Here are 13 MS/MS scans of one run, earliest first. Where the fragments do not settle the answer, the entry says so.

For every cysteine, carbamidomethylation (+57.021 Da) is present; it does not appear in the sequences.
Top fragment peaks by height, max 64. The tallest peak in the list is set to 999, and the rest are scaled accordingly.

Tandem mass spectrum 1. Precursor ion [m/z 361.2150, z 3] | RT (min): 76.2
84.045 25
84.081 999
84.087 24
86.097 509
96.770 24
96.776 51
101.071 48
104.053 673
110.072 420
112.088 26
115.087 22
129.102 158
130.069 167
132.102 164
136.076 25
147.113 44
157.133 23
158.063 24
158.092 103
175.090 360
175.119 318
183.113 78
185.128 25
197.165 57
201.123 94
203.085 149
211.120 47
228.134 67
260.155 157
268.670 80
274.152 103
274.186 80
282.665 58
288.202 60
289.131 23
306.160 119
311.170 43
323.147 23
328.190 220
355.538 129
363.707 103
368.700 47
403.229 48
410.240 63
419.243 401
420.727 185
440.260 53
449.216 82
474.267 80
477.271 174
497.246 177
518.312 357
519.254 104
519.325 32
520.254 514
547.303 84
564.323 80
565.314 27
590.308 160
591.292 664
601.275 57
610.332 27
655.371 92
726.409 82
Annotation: 175.119 y1, 306.160 y2, 419.243 y3, 518.312 y4, 655.371 y5, 328.190 y5^2, 726.409 y6, 363.707 y6^2, 420.727 y7^2, 477.271 y8^2, 564.323 b5, 282.665 b5^2, 158.092 y1-17, 289.131 y2-17, 410.240 b4-17, 547.303 b5-17, 274.152 b5-17^2, 355.538 precursor-17^3, 228.134 int. IN, 323.147 int. NAH, 84.081 imm(K-17), 86.097 imm(L/I), 104.053 imm(M), 110.072 imm(H), 112.088 imm(R-17)
Shortlist:
  KINAHVLMR, probability 0.99

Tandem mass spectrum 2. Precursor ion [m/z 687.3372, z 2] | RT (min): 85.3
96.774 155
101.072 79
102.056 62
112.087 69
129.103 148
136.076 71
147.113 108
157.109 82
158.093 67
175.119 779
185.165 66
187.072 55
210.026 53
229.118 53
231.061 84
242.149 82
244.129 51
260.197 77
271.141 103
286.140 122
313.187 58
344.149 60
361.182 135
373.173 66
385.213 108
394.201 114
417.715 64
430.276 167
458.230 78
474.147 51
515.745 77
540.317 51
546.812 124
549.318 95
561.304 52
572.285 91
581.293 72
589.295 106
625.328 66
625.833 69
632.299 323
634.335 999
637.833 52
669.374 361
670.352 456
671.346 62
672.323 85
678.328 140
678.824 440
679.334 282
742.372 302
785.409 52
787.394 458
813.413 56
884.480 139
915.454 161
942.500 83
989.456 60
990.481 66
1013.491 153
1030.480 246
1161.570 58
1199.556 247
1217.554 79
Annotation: 175.119 y1, 361.182 y3, 632.299 y6, 989.456 y9, 1217.554 y11, 385.213 b3, 742.372 b6, 813.413 b7, 1013.491 b9, 1199.556 b11, 157.109 y1-18, 158.093 y1-17, 785.409 a7, 678.328 precursor-18^2, 678.824 precursor-17^2, 102.056 imm(E), 112.087 imm(R-17)
Shortlist:
  RVEIEDAAEADR, probability 0.99

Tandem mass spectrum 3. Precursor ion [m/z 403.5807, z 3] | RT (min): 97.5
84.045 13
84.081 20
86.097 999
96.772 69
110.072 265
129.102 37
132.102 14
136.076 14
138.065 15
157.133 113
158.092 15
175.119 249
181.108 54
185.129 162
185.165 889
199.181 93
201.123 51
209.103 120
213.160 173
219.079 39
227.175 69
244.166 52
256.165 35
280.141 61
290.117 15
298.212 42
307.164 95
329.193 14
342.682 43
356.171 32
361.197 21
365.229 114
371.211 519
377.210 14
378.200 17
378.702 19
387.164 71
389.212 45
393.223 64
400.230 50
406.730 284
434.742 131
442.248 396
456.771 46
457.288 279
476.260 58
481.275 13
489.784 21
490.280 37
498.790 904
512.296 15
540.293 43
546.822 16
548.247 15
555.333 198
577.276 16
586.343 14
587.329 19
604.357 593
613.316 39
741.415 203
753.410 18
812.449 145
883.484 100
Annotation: 244.166 y2, 457.288 y4, 604.357 y5, 741.415 y6, 371.211 y6^2, 812.449 y7, 406.730 y7^2, 883.484 y8, 442.248 y8^2, 498.790 y9^2, 555.333 y10^2, 213.160 b2, 129.102 y1-18, 587.329 y5-17, 490.280 y9-17^2, 546.822 y10-17^2, 185.165 a2, 157.133 int. LA-28, 181.108 int. AH-28, 185.129 int. LA, 199.181 int. LL-28, 209.103 int. AH, 227.175 int. LL, 256.165 int. LAA, 280.141 int. AAH, 298.212 int. LLA, 356.171 int. AHF, 361.197 int. FGR, 393.223 int. LAAH, 84.081 imm(K-17), 86.097 imm(L/I), 110.072 imm(H)
Shortlist:
  VLLAAHFGRPK, probability 0.65
  VILAAHFGRPK, probability 0.35
The I/L forms fit the peaks equally well.

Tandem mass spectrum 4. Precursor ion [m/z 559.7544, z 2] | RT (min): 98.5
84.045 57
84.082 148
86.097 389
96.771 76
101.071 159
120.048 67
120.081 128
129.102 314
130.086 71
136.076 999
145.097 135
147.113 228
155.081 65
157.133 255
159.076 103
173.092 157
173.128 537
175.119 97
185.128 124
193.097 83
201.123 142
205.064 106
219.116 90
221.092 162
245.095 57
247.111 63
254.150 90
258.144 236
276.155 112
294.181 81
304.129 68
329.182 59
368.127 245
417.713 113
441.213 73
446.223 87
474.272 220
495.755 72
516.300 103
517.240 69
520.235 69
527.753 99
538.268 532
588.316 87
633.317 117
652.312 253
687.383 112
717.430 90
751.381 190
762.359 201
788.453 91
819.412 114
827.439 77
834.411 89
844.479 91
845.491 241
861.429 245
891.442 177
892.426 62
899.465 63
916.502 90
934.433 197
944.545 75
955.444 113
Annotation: 147.113 y1, 294.181 y2, 441.213 y3, 538.268 y4, 652.312 y5, 751.381 y6, 955.444 y8, 221.092 b2, 368.127 b3, 129.102 y1-18, 130.086 y1-17, 474.272 y4-64, 588.316 y5-64, 687.383 y6-64, 891.442 y8-64, 304.129 b3-64, 517.240 b5-64, 193.097 a2, 527.753 precursor-64^2, 84.082 imm(K-17), 120.081 imm(F), 136.076 imm(Y)
Shortlist:
  YGM(+15.99)VNPM(+15.99)FK, probability 0.99

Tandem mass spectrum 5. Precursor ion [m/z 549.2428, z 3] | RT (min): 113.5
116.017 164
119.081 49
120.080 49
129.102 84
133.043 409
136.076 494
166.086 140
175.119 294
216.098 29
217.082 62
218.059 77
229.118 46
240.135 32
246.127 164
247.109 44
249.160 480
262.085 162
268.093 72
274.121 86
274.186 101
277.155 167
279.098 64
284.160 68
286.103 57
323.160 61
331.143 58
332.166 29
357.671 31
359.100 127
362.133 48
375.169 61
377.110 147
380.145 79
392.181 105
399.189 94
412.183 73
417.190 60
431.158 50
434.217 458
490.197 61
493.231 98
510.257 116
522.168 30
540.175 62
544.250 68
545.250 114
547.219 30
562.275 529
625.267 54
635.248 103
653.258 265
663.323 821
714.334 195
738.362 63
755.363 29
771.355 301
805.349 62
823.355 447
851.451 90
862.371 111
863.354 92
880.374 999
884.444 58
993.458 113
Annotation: 175.119 y1, 274.186 y2, 434.217 y3, 562.275 y4, 663.323 y5, 332.166 y5^2, 412.183 y6^2, 880.374 y7, 993.458 y8, 277.155 b2, 392.181 b3, 493.231 b4, 653.258 b5, 823.355 b7, 417.190 y3-17, 545.250 y4-17, 323.160 y5-18^2, 862.371 y7-18, 863.354 y7-17, 635.248 b5-18, 805.349 b7-18, 249.160 a2, 625.267 a5, 217.082 int. DT, 218.059 int. GC, 246.127 int. CI-28, 262.085 int. TC, 274.121 int. CI, 279.098 int. YD, 331.143 int. CIG, 359.100 int. DTC-18, 362.133 int. YDT-18, 375.169 int. TCI, 377.110 int. DTC, 380.145 int. YDT, 490.197 int. DTCI, 540.175 int. YDTC, 133.043 imm(C(cam)), 136.076 imm(Y)
Shortlist:
  IYDTCIGCTQCVR, probability 0.99

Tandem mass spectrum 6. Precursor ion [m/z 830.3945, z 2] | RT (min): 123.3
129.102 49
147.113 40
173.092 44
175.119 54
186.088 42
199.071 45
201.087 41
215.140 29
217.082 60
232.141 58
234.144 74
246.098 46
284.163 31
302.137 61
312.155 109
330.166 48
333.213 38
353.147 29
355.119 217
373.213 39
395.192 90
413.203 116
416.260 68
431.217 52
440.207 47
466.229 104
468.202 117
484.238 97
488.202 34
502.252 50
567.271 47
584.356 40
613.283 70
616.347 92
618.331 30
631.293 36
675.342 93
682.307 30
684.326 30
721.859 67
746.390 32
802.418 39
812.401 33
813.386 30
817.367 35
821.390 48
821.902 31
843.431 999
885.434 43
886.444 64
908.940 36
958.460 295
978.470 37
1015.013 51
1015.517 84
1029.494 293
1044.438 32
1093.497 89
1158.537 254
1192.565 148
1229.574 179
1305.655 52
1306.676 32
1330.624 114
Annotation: 147.113 y1, 234.144 y2, 333.213 y3, 616.347 y5, 978.470 y8, 1093.497 y9, 1192.565 y10, 1305.655 y11, 721.859 y12^2, 355.119 b3, 468.202 b4, 567.271 b5, 682.307 b6, 1044.438 b9, 129.102 y1-18, 440.207 a4, 821.390 precursor-18^2
Shortlist:
  GCHIVDTTCPWVSK, probability 0.90

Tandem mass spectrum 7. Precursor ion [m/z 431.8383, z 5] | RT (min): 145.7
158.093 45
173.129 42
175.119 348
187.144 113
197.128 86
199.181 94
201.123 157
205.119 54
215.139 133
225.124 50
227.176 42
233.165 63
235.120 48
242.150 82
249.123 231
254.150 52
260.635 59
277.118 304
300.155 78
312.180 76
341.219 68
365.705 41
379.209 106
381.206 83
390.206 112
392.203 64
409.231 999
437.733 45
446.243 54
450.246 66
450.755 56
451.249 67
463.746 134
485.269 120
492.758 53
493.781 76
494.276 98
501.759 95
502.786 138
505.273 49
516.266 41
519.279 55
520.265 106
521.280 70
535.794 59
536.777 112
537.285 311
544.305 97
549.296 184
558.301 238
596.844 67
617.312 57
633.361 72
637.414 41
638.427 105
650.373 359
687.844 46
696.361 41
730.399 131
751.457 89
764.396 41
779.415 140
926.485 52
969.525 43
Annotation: 175.119 y1, 312.180 y2, 409.231 y3, 205.119 y3^2, 390.206 y9^3, 215.139 b2, 730.399 b7, 365.705 b7^2, 450.755 b9^2, 494.276 b10^2, 558.301 b11^2, 158.093 y1-17, 392.203 y3-17, 520.265 y4-18, 260.635 y4-18^2, 197.128 b2-18, 254.150 b3-18, 969.525 b10-18, 485.269 b10-18^2, 549.296 b11-18^2, 187.144 a2, 235.120 int. PH, 242.150 int. QI, 249.123 int. FE-28, 277.118 int. FE, 379.209 int. GLHA
Shortlist:
  LTGLHAHIGSQIFELEPHR, probability 0.90

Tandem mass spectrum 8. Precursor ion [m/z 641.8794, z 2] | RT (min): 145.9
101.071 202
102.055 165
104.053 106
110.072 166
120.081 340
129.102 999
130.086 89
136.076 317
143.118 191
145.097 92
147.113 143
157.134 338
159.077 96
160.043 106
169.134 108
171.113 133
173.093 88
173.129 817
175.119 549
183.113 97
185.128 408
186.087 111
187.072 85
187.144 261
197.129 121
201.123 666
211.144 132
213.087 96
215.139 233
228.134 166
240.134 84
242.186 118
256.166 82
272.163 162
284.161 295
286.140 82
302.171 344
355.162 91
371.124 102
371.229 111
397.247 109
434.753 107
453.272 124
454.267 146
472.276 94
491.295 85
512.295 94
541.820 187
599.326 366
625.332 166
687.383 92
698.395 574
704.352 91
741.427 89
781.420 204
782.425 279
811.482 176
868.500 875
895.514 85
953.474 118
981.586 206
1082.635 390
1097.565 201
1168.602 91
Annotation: 175.119 y1, 512.295 y4, 599.326 y5, 698.395 y6, 811.482 y7, 868.500 y8, 434.753 y8^2, 981.586 y9, 491.295 y9^2, 1082.635 y10, 541.820 y10^2, 201.123 b2, 302.171 b3, 472.276 b5, 183.113 b2-18, 284.161 b3-18, 397.247 b4-18, 454.267 b5-18, 173.129 a2, 143.118 int. LG-28, 171.113 int. LG, 187.144 int. TL-28, 197.129 int. TL-18, 215.139 int. TL, 272.163 int. TLG, 371.229 int. VTLG, 110.072 imm(H)
Shortlist:
  TVTLGIVSSLHR, probability 0.99

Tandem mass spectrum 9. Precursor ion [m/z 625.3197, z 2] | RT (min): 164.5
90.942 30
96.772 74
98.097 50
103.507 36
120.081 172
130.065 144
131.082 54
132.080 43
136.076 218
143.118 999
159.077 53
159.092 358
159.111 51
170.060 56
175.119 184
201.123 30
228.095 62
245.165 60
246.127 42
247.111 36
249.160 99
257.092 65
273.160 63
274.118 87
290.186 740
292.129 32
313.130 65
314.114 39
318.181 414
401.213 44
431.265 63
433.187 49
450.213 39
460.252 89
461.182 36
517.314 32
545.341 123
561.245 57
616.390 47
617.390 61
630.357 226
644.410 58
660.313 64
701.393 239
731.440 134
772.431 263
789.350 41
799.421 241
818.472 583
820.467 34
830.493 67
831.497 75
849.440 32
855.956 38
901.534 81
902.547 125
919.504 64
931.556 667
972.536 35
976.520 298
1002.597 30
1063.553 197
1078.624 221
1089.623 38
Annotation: 175.119 y1, 460.252 y4, 630.357 y6, 701.393 y7, 772.431 y8, 919.504 y9, 976.520 y10, 1063.553 y11, 274.118 b2, 313.130 b3-18, 292.129 int. SGF, 120.081 imm(F), 159.092 imm(W)
Shortlist:
  WSGFAAGLGVER, probability 0.99

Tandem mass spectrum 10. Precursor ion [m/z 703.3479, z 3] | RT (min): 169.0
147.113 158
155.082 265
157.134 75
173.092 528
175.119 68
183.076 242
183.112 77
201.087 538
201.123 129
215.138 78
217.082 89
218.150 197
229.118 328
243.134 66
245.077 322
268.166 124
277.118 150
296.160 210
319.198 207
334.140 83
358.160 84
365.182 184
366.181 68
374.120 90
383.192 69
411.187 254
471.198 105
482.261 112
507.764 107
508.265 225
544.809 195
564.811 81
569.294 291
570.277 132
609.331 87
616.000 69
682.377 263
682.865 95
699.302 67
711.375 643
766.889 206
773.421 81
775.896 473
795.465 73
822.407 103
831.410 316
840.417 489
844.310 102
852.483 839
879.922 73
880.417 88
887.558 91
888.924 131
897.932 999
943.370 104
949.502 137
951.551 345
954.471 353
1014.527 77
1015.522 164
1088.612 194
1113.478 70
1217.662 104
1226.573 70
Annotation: 147.113 y1, 218.150 y2, 319.198 y3, 482.261 y4, 569.294 y5, 682.377 y6, 795.465 y7, 852.483 y8, 951.551 y9, 1088.612 y10, 544.809 y10^2, 1217.662 y11, 609.331 y11^2, 682.865 y12^2, 711.375 y13^2, 775.896 y14^2, 840.417 y15^2, 897.932 y16^2, 954.471 y17^2, 201.087 b2, 201.123 y2-17, 766.889 y14-18^2, 831.410 y15-18^2, 888.924 y16-18^2, 183.076 b2-18, 296.160 b3-18, 411.187 b4-18, 173.092 a2, 217.082 int. DE-28, 229.118 int. LD, 245.077 int. DE, 277.118 int. FE, 334.140 int. EGF, 358.160 int. LDE, 366.181 int. EHV, 374.120 int. DEE, 471.198 int. GFEH
Shortlist:
  EALDEEGFEHVGIISYTAK, probability 0.99

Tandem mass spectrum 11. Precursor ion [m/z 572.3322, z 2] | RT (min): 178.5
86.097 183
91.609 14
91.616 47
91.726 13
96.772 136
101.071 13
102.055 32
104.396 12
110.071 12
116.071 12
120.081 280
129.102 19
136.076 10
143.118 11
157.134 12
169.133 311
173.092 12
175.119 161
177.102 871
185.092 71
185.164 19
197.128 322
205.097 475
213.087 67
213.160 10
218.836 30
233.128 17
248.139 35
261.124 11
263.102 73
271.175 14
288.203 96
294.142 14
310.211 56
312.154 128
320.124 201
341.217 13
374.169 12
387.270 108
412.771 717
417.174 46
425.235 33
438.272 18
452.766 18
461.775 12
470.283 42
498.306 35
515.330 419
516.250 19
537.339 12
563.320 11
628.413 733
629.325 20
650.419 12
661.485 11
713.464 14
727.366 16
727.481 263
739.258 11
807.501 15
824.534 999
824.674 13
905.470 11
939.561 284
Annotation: 175.119 y1, 288.203 y2, 387.270 y3, 515.330 y4, 628.413 y5, 727.481 y6, 824.534 y7, 412.771 y7^2, 939.561 y8, 470.283 y8^2, 205.097 b2, 320.124 b3, 417.174 b4, 516.250 b5, 629.325 b6, 271.175 y2-17, 498.306 y4-17, 807.501 y7-17, 461.775 y8-17^2, 177.102 a2, 563.320 precursor-18^2, 169.133 int. PV-28, 185.092 int. DP-28, 185.164 int. VI-28, 197.128 int. PV, 213.087 int. DP, 213.160 int. VI, 263.102 int. FD, 310.211 int. PVI, 312.154 int. DPV, 341.217 int. VIQ, 425.235 int. DPVI, 438.272 int. PVIQ, 537.339 int. PVIQV, 650.419 int. PVIQVL, 86.097 imm(L/I), 101.071 imm(Q), 120.081 imm(F)
Shortlist:
  GFDPVIQVLR, probability 0.99

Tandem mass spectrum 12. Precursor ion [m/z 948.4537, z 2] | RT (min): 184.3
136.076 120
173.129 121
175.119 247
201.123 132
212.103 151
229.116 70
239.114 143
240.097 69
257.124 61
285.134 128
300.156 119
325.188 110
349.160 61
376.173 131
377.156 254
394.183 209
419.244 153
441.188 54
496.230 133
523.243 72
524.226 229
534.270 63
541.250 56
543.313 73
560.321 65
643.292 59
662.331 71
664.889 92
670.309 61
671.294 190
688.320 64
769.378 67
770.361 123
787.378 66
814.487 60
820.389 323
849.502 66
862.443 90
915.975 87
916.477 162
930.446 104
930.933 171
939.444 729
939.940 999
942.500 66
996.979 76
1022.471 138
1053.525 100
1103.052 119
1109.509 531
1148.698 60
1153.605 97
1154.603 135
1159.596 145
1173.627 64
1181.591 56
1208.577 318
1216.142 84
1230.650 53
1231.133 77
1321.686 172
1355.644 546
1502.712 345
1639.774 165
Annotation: 175.119 y1, 419.244 y3, 534.270 y4, 662.331 y5, 862.443 y7, 1022.471 y8, 1109.509 y9, 1208.577 y10, 1355.644 y11, 1502.712 y12, 1639.774 y13, 820.389 y13^2, 257.124 b2, 394.183 b3, 541.250 b4, 688.320 b5, 239.114 b2-18, 240.097 b2-17, 376.173 b3-18, 377.156 b3-17, 523.243 b4-18, 524.226 b4-17, 670.309 b5-18, 671.294 b5-17, 769.378 b6-18, 770.361 b6-17, 939.444 precursor-18^2, 939.940 precursor-17^2, 173.129 int. SL-28, 201.123 int. SL, 285.134 int. HF
Shortlist:
  QQHFFVSCSLQDMLR, probability 0.65
  QQHFFVSCSLQDMIR, probability 0.35
The I/L forms fit the peaks equally well.

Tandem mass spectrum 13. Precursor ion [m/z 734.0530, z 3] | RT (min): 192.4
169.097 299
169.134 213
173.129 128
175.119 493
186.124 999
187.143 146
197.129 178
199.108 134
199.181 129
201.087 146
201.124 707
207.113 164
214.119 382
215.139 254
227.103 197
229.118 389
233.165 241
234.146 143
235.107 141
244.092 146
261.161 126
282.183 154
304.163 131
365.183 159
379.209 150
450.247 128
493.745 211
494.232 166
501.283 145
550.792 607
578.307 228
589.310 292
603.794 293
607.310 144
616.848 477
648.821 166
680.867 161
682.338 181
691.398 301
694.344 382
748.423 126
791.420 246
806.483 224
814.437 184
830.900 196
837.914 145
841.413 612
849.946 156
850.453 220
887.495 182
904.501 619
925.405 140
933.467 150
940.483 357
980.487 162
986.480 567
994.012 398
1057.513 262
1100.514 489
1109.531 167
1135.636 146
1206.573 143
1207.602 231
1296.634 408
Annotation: 234.146 y2, 365.183 y3, 494.232 y4, 607.310 y5, 304.163 y5^2, 694.344 y6, 841.413 y7, 940.483 y8, 1100.514 y9, 1296.634 y11, 648.821 y11^2, 837.914 y14^2, 994.012 y17^2, 214.119 b2, 791.420 b7, 904.501 b8, 501.283 b9^2, 186.124 a2, 379.209 int. QLH, 450.247 int. AQLH
Shortlist:
  NVAQLHQLPVCVFSLEMSK, probability 0.90

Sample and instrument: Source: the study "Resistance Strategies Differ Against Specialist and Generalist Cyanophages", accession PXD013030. Sample conditions: organism: Synechococcus; treatment: cyanophage infection. The sample was digested using trypsin. MS instrument: Q Exactive | fragmentation: HCD.